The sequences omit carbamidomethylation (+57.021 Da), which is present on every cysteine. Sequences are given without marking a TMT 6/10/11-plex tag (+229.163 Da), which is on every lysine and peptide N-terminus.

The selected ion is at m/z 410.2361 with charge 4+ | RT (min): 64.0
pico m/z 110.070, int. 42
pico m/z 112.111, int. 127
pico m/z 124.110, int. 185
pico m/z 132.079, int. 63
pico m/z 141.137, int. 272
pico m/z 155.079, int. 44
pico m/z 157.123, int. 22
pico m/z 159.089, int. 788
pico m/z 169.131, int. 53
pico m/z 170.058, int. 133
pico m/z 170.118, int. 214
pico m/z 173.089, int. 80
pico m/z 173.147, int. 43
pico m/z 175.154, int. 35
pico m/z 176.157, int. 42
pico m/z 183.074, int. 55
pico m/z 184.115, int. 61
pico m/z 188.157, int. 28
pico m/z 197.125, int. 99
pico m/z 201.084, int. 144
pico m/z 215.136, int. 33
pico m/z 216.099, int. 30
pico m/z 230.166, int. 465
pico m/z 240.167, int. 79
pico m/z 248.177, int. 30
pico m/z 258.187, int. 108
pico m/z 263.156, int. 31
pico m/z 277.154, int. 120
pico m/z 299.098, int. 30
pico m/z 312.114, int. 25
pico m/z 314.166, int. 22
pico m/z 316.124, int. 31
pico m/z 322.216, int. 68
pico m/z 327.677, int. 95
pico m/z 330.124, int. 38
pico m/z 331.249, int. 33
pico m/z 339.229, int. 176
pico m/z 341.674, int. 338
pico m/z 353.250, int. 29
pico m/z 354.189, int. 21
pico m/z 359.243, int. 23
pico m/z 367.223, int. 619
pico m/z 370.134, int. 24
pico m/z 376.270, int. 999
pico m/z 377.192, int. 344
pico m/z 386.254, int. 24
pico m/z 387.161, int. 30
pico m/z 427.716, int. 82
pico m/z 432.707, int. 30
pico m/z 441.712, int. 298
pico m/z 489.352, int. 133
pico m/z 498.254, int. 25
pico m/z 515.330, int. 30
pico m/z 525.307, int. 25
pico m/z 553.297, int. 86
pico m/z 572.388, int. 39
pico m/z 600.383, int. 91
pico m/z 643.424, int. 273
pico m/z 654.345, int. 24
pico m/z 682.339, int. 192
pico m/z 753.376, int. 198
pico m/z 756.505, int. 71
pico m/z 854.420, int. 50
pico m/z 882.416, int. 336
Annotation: 376.270: y1, 489.352: y2, 572.388: y3, 643.424: y4, 322.216: y4^2, 756.505: y5, 367.223: b1, 184.115: b1^2, 553.297: b2, 277.154: b2^2, 682.339: b3, 341.674: b3^2, 753.376: b4, 377.192: b4^2, 882.416: b5, 441.712: b5^2, 498.254: b6^2, 359.243: y1-NH3, 432.707: b5-H2O^2, 339.229: a1, 525.307: a2, 654.345: a3, 854.420: a5, 155.079: internal AT[-18.0106], 169.131: internal T[-18.0106]L-CO, 173.089: internal EA-CO, 183.074: internal EA-H2O, 197.125: internal T[-18.0106]L, 201.084: internal EA, 312.114: internal EAE-H2O, 314.166: internal AEL, 316.124: internal WE, 330.124: internal EAE, 387.161: internal WEA, 110.070: imm. H, 159.089: imm. W, 230.166: cleaved tag
Sequence: HWEAELAT[-18.0106]LK
Est. probability: 0.90
Modifications: dehydration on T8; Theoretical neutral mass: 1636.9343 Da; Precursor mass error: -11.6 ppm; Share of listed intensity explained: 77%; Cleavages seen: 9 of 9; Precursor neutral mass: 1636.915 Da

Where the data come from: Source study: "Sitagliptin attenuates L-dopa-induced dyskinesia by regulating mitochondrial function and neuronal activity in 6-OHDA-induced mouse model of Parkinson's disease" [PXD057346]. Source organism: Mus musculus. Peptides were generated by digestion with trypsin. Precursors were fragmented using HCD; instrument: Orbitrap Exploris 240.